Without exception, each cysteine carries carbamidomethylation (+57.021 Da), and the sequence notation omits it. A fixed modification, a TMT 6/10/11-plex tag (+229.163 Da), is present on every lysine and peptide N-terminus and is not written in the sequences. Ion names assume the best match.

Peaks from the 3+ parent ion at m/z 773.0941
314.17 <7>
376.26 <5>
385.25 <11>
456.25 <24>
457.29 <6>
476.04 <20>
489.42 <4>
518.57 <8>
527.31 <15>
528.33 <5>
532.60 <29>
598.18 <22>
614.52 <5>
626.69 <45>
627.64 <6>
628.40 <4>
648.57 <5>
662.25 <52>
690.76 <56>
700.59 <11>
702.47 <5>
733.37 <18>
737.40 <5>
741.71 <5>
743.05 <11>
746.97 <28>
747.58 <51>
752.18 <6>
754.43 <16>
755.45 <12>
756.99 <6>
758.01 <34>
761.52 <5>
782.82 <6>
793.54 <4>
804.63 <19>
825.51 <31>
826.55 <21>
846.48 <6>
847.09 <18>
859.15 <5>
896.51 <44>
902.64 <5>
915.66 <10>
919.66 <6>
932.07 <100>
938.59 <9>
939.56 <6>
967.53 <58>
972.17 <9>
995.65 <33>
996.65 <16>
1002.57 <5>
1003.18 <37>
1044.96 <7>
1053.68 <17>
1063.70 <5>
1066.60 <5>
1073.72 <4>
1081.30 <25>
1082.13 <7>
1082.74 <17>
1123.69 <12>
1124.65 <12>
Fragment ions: {"y3": 314.17, "y4": 385.25, "y5": 456.25, "y6": 527.31, "y8": 754.43, "y9": 825.51, "y10": 938.59, "y11": 995.65, "y12": 1066.60, "y13": 1123.69, "b8++": 476.04, "b9": 1063.70, "b9++": 532.60, "b10++": 598.18, "b11++": 626.69, "b12++": 662.25, "b13++": 690.76, "b14++": 746.97, "b16++": 846.48, "b17++": 896.51, "b19++": 967.53, "b20++": 1002.57, "y8-NH3": 737.40, "y11-H2O++": 489.42, "b4-H2O": 648.57, "y5 M+1": 457.29, "y6 M+1": 528.33, "y10 M+1": 939.56, "y11 M+1": 996.65}
Candidate: HVTVIGGGLMGAGIAQVAAATGH
Conf.: 0.99
Monoisotopic mass: 2316.2575 Da | Explained intensity: 53% | Cleavages seen: 13 of 22 | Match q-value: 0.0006 | Protein match: Hydroxyacyl-coenzyme A dehydrogenase, mitochondrial (HADH, Q16836) | Organism: Homo sapiens | Peptide ends: one end was not made by the enzyme | Residues whose order the peaks leave open: H1-G8, T21-H23

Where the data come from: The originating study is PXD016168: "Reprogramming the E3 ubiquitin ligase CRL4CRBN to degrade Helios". The sample under study is from Homo sapiens. Conditions of this sample: run type: fraction series; strain: Jurkat; material: cells; health: T-cell acute lymphoblastic leukemia cell line; time: 4 hours; tmt channels: vehicle (DMSO) x3, ALV1 1 µM, ALV2 1 µM; fraction: 19. Cleavage enzyme: trypsin. Instrument: Orbitrap Fusion Lumos (fragmentation by CID). Expect fragment mass errors of up to 0.5 m/z.